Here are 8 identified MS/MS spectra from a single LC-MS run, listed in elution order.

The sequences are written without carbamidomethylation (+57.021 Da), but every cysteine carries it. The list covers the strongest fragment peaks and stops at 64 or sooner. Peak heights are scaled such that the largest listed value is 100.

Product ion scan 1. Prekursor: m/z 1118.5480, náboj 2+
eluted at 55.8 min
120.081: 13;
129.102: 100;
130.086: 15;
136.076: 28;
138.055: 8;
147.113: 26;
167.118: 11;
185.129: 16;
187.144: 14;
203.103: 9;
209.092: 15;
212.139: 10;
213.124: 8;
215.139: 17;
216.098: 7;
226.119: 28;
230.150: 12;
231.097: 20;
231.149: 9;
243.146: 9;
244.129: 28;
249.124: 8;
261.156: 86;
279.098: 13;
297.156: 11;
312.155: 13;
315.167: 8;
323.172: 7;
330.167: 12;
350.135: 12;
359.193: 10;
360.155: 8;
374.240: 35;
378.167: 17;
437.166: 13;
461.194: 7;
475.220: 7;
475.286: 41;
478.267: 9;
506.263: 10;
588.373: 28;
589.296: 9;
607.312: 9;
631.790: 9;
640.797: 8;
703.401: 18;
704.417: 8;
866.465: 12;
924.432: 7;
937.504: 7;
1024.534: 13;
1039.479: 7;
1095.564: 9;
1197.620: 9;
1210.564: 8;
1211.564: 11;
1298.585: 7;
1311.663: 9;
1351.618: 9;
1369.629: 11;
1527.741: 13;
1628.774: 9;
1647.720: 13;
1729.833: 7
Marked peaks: 147.113: y1 +K; 261.156: y2 +N; 374.240: y3 +L; 475.286: y4 +T; 588.373: y5 +L; 703.401: y6 +D; 866.465: y7 +Y; 937.504: y8 +A; 1024.534: y9 +S; 1095.564: y10 +A; 1311.663: y12 +N[Deamidated]T; 1527.741: y14 +SE; 1628.774: y15 +T; 1729.833: y16 +T; 230.150: b2 +KT; 359.193: b3 +E; 506.263: b4 +F; 607.312: b5 +T; 924.432: b8 +TSE; 1211.564: b11 +N[Deamidated]TA; 1298.585: b12 +S; 1369.629: b13 +A; 1647.720: b15 +YD; 129.102: y1-H2O; 130.086: y1-NH3; 243.146: y2-H2O; 244.129: y2-NH3; 212.139: b2-H2O; 213.124: b2-NH3; 589.296: b5-H2O; 640.797: b12-H2O^2; 1351.618: b13-H2O; 478.267: a4; 187.144: internal LT-CO; 203.103: internal TT; 215.139: internal LT; 231.097: internal TE; 249.124: internal FT; 279.098: internal YD; 312.155: internal DLT-H2O; 330.167: internal DLT; 350.135: internal AYD; 360.155: internal TEF-H2O; 378.167: internal TEF; 437.166: internal SAYD; 120.081: imm. F; 136.076: imm. Y
What it could be:
1) KTEFTTSEN[Deamidated]TASAYDLTLNK at M+1, probability 90%
Matched intensity: 82% | Backbone bonds with an ion: 16 of 19 | Neutral mass: 2235.081 Da (M+1 peak) | Order not shown by the fragments: K1-T2, S7-E8, N9-T10

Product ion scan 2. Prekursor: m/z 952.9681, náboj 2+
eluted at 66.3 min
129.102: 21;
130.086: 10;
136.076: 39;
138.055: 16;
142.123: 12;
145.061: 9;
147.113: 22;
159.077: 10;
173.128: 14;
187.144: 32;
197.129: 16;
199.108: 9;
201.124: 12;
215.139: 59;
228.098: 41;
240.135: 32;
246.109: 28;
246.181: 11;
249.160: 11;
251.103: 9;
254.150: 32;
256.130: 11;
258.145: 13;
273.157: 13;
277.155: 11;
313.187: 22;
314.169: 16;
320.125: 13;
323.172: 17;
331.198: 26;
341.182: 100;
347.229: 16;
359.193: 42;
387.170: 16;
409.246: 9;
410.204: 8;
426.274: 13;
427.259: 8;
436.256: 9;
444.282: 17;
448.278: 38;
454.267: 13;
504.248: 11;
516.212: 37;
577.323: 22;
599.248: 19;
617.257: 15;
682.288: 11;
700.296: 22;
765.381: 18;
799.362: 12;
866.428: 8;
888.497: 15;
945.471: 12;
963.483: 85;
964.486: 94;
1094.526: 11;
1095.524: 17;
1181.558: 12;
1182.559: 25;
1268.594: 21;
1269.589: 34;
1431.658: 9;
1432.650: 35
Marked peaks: 147.113: y1 +K; 246.181: y2 +V; 347.229: y3 +T; 448.278: y4 +T; 577.323: y5 +E; 765.381: y7 +GM; 866.428: y8 +T; 963.483: y9 +P; 1094.526: y10 +M; 1181.558: y11 +S; 1268.594: y12 +S; 1431.658: y13 +Y; 215.139: b2 +LT; 359.193: b4 +GS; 129.102: y1-H2O; 130.086: y1-NH3; 945.471: y9-H2O; 197.129: b2-H2O; 254.150: b3-H2O; 341.182: b4-H2O; 454.267: b5-H2O; 187.144: a2; 331.198: a4; 145.061: internal GS; 159.077: internal TG; 173.128: internal SI-CO; 199.108: internal PT; 201.124: internal SI; 228.098: internal TGS-H2O; 240.135: internal GSI-H2O; 246.109: internal TGS; 249.160: internal IY-CO; 251.103: internal YS; 256.130: internal PTG; 258.145: internal GSI; 277.155: internal IY; 387.170: internal MPTG; 516.212: internal PTGME; 617.257: internal PTGMET; 136.076: imm. Y; 964.486: y9 M+1; 1095.524: y10 M+1; 1182.559: y11 M+1; 1269.589: y12 M+1; 1432.650: y13 M+1
What it could be:
1) LTGSIYSSMPTGMETTVK at M+2, probability 99%
Matched intensity: 82% | Backbone bonds with an ion: 14 of 17 | Neutral mass: 1903.922 Da (M+2 peak) | Order not shown by the fragments: L1-T2, G3-S4, G12-M13

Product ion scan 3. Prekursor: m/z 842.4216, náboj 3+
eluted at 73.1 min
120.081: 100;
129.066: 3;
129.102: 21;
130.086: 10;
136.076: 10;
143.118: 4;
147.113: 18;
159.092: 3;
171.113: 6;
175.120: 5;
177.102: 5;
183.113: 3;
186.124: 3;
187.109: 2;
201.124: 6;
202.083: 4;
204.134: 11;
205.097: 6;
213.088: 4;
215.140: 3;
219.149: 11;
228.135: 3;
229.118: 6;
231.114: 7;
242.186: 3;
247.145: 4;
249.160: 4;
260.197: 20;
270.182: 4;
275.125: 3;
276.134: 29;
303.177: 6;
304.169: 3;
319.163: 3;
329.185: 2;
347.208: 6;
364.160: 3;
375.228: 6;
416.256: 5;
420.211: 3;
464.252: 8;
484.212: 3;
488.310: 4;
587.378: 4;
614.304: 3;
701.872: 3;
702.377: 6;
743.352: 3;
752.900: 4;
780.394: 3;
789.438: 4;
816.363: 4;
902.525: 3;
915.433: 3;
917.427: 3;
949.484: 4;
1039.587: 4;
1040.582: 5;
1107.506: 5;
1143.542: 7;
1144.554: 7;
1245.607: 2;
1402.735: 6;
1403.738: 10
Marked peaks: 147.113: y1 +K; 260.197: y2 +L; 375.228: y3 +D; 488.310: y4 +L; 587.378: y5 +V; 789.438: y7 +SD; 902.525: y8 +L; 1039.587: y9 +H; 1402.735: y12 +PEH; 701.872: y12^2; 129.066: b2 +AG; 276.134: b3 +F; 129.102: y1-H2O; 130.086: y1-NH3; 242.186: y2-H2O; 177.102: internal GF-CO; 183.113: internal LS-H2O; 201.124: internal LS; 202.083: internal SN; 205.097: internal GF; 215.140: internal LT; 219.149: internal FV-CO; 228.135: internal NL; 229.118: internal VE; 247.145: internal FV; 275.125: internal HH; 304.169: internal GFV; 329.185: internal NLT; 364.160: internal PEH; 614.304: internal PEHHL; 120.081: imm. F; 702.377: y12^2 M+1; 1040.582: y9 M+1; 1403.738: y12 M+1
What it could be:
1) AGFVESDSNLTPEHHLSDVLDLK at M+2, probability 98%
Matched intensity: 70% | Backbone bonds with an ion: 11 of 22 | Neutral mass: 2524.243 Da (M+2 peak) | Order not shown by the fragments: A1-G2, V4-T11, P12-H14, S17-D18

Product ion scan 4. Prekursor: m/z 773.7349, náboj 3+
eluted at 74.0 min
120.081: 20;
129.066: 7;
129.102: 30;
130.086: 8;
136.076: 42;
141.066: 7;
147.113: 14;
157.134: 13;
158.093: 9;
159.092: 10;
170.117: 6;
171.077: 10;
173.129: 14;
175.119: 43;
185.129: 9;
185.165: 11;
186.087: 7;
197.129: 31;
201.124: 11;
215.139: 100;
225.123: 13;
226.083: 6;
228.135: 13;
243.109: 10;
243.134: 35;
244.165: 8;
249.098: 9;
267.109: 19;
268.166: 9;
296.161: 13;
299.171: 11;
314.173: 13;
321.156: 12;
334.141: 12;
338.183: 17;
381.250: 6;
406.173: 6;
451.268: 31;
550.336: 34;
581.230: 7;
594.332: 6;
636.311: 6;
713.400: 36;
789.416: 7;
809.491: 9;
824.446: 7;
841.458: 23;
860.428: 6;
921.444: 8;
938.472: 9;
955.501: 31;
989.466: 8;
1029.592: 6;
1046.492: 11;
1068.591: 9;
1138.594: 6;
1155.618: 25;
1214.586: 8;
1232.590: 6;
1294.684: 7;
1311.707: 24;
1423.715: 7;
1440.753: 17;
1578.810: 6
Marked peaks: 175.119: y1 +R; 338.183: y2 +Y; 451.268: y3 +L; 550.336: y4 +V; 713.400: y5 +Y; 841.458: y6 +Q; 955.501: y7 +N; 1068.591: y8 +L; 1155.618: y9 +S; 1311.707: y11 +GV; 1440.753: y12 +E; 789.416: y13^2 +H; 243.134: b2 +EL; 314.173: b3 +A; 158.093: y1-NH3; 321.156: y2-NH3; 938.472: y7-NH3; 1138.594: y9-NH3; 1294.684: y11-NH3; 1423.715: y12-NH3; 225.123: b2-H2O; 296.161: b3-H2O; 594.332: b6-H2O; 860.428: b8-H2O; 989.466: b9-H2O; 1046.492: b10-H2O; 1232.590: b12-H2O; 215.139: a2; 157.134: internal LA-CO; 173.129: internal SL-CO; 185.129: internal LA; 186.087: internal NA; 201.124: internal SL; 228.135: internal LN; 243.109: internal NQ; 249.098: internal EH-H2O; 267.109: internal EH; 299.171: internal ALN; 406.173: internal NQY; 136.076: imm. Y
What it could be:
1) ELALNAEHEGVSLNQYVLYR at M+1, probability 99%
Matched intensity: 74% | Backbone bonds with an ion: 14 of 19 | Neutral mass: 2318.183 Da (M+1 peak) | Order not shown by the fragments: E1-L2, L4-E7, G10-V11

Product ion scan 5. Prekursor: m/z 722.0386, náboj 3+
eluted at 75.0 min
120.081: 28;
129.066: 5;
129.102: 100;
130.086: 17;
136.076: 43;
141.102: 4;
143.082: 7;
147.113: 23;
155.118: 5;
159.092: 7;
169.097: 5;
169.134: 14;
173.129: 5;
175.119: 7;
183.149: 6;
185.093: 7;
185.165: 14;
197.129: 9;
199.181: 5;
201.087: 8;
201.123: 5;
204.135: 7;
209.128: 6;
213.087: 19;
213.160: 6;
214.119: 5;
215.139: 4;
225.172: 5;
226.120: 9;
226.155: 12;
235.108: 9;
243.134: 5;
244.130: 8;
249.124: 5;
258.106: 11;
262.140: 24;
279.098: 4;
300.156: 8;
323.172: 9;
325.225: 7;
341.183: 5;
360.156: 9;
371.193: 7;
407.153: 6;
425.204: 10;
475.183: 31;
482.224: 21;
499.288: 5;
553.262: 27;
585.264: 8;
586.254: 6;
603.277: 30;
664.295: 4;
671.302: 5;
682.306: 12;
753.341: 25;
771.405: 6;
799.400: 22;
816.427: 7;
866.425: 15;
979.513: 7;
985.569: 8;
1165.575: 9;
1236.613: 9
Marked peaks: 147.113: y1 +K; 262.140: y2 +D; 425.204: y3 +Y; 482.224: y4 +G; 553.262: y5 +A; 682.306: y6 +E; 753.341: y7 +A; 866.425: y8 +L; 979.513: y9 +L; 1165.575: y11 +GE; 1236.613: y12 +A; 226.155: b2 +KP; 341.183: b3 +D; 603.277: b5 +FD; 799.400: b7 +PV; 129.102: y1-H2O; 130.086: y1-NH3; 244.130: y2-H2O; 664.295: y6-H2O; 209.128: b2-NH3; 323.172: b3-H2O; 585.264: b5-H2O; 586.254: b5-NH3; 771.405: a7; 129.066: internal AG; 169.134: internal PV-CO; 185.093: internal PD-CO; 197.129: internal PV; 201.087: internal AE; 213.087: internal PD; 215.139: internal EL-CO; 243.134: internal EL; 279.098: internal YD; 300.156: internal GEL; 325.225: internal PVK; 360.156: internal PDF; 371.193: internal AGEL; 407.153: internal AGYD; 475.183: internal PDFD; 671.302: internal PDFDPV; 120.081: imm. F; 136.076: imm. Y
What it could be:
1) KPDFDPVKAGELLAEAGYDK at M+1, probability 99%
Matched intensity: 81% | Backbone bonds with an ion: 15 of 19 | Neutral mass: 2163.094 Da (M+1 peak) | Order not shown by the fragments: K1-P2, F4-D5, P6-V7, G10-E11

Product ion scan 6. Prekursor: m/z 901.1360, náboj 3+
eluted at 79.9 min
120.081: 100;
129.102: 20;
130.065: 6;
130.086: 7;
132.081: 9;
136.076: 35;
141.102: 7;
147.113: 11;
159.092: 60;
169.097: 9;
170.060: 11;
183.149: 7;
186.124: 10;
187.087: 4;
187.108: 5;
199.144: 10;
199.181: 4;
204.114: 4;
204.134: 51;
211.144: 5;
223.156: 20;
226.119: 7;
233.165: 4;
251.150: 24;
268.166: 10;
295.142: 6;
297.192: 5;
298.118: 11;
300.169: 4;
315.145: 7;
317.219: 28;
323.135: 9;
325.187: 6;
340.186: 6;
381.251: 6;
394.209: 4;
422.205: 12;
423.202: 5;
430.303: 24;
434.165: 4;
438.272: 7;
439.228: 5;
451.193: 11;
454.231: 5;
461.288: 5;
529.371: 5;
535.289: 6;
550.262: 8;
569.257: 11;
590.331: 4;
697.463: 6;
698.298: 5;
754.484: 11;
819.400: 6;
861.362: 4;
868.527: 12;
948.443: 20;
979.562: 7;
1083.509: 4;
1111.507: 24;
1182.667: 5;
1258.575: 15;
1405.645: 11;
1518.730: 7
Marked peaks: 147.113: y1 +K; 204.134: y2 +G; 317.219: y3 +I; 430.303: y4 +I; 529.371: y5 +V; 697.463: y7 +PA; 754.484: y8 +G; 868.527: y9 +N; 1182.667: y11 +WQ; 251.150: b2 +HL; 461.288: b4 +PL; 590.331: b5 +E; 819.400: b7 +ND; 948.443: b8 +E; 1111.507: b9 +Y; 1258.575: b10 +F; 1405.645: b11 +F; 1518.730: b12 +L; 129.102: y1-H2O; 130.086: y1-NH3; 186.124: y2-H2O; 187.108: y2-NH3; 979.562: y10-NH3; 223.156: a2; 1083.509: a9; 141.102: internal PA-CO; 169.097: internal PA; 183.149: internal LP-CO; 211.144: internal LP; 226.119: internal GPA; 268.166: internal PAV; 295.142: internal FF; 300.169: internal LW; 315.145: internal WQ; 325.187: internal GPAV; 340.186: internal PLE; 381.251: internal PAVI; 454.231: internal PLEN; 569.257: internal PLEND; 698.298: internal PLENDE; 120.081: imm. F; 136.076: imm. Y; 159.092: imm. W
What it could be:
1) HLPLENDEYFFLWQNGPAVIIGK at M+1, probability 99%
Matched intensity: 82% | Backbone bonds with an ion: 17 of 22 | Neutral mass: 2700.386 Da (M+1 peak) | Order not shown by the fragments: H1-L2, P3-L4, N6-D7, W13-Q14, P17-A18

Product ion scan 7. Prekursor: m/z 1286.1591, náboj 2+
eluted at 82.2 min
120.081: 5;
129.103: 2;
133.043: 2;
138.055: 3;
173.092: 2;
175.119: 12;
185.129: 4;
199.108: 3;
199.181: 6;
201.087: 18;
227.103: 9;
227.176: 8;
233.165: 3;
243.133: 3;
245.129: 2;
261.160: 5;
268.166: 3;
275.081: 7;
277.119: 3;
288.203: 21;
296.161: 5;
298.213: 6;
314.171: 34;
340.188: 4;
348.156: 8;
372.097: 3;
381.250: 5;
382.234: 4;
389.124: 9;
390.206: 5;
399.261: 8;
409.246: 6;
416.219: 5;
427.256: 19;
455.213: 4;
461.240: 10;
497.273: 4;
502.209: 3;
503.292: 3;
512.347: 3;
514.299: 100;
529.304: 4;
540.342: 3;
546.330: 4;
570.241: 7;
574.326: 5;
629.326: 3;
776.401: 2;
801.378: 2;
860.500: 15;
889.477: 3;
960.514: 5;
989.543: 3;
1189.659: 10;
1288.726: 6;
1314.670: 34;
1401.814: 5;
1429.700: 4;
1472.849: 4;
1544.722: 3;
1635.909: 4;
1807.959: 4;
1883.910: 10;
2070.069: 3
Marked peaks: 175.119: y1 +R; 288.203: y2 +I; 514.299: y4 +PE; 629.326: y5 +D; 776.401: y6 +F; 889.477: y7 +L; 960.514: y8 +A; 1314.670: y11 +PQE; 1429.700: y12 +D; 1544.722: y13 +D; 1883.910: y16 +PEL; 201.087: b2 +EA; 314.171: b3 +L; 427.256: b4 +I; 540.342: b5 +L; 497.273: y4-NH3; 296.161: b3-H2O; 409.246: b4-H2O; 173.092: a2; 399.261: a4; 512.347: a5; 185.129: internal AL; 199.108: internal PE-CO; 199.181: internal LI-CO; 227.103: internal PE; 227.176: internal LI; 233.165: internal LF-CO; 243.133: internal EL; 245.129: internal FP; 261.160: internal LF; 298.213: internal ALI; 340.188: internal PEL; 455.213: internal PELD; 461.240: internal EALF; 570.241: internal PELDD; 120.081: imm. F
What it could be:
1) EALILFPELDDPQEALFDPEIR at M+1, probability 99%
Matched intensity: 74% | Backbone bonds with an ion: 15 of 21 | Neutral mass: 2570.304 Da (M+1 peak) | Order not shown by the fragments: E1-A2, P7-L9, P12-E14, P19-E20

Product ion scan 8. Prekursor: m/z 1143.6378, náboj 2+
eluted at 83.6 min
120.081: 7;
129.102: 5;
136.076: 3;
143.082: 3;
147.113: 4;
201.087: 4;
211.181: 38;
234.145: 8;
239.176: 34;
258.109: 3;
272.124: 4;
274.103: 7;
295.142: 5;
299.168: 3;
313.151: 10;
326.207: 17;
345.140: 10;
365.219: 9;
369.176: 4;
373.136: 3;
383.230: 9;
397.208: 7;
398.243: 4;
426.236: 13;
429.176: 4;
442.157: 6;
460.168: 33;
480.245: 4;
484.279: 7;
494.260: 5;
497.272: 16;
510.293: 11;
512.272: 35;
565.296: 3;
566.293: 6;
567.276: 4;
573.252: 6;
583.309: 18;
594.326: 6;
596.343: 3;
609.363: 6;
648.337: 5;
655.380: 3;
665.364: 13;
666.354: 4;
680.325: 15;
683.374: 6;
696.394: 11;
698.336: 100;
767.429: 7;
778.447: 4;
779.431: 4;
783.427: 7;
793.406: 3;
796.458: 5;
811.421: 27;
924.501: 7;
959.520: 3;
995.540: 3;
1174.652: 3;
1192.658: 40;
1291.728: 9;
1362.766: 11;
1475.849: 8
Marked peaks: 147.113: y1 +K; 234.145: y2 +S; 397.208: y3 +Y; 510.293: y4 +L; 609.363: y5 +V; 696.394: y6 +S; 767.429: y7 +A; 1192.658: y11; 1291.728: y12 +V; 1362.766: y13 +A; 1475.849: y14 +I; 239.176: b2 +[Delta:H(2)C(2)]-VL; 326.207: b3 +S; 383.230: b4 +G; 512.272: b5 +E; 583.309: b6 +A; 698.336: b7 +D; 811.421: b8 +I; 924.501: b9 +I; 995.540: b10 +A; 129.102: y1-H2O; 1174.652: y11-H2O; 365.219: b4-H2O; 494.260: b5-H2O; 565.296: b6-H2O; 680.325: b7-H2O; 793.406: b8-H2O; 211.181: a2; 484.279: a5; 783.427: a8; 201.087: internal EA; 258.109: internal GEA; 274.103: internal SGE; 295.142: internal PTN-H2O; 313.151: internal PTN; 345.140: internal SGEA; 373.136: internal GEAD; 426.236: internal PTNL; 497.272: internal PTNLA; 136.076: imm. Y
What it could be:
1) [Delta:H(2)C(2)]-VLSGEADIIAVPTNLASVLYSK, probability 90%
Matched intensity: 79% | Backbone bonds with an ion: 17 of 21 | Neutral mass: 2285.261 Da | Order not shown by the fragments: V1-L2, P12-L15

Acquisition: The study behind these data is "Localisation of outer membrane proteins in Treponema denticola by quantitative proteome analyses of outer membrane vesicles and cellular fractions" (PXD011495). The analysed material came from Treponema denticola ATCC 35405. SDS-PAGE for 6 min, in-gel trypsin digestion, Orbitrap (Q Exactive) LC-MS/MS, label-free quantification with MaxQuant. Sample details: strain: ATCC 35405. The digestion used trypsin. The mass spectrometer used was Q Exactive, with HCD as the fragmentation method.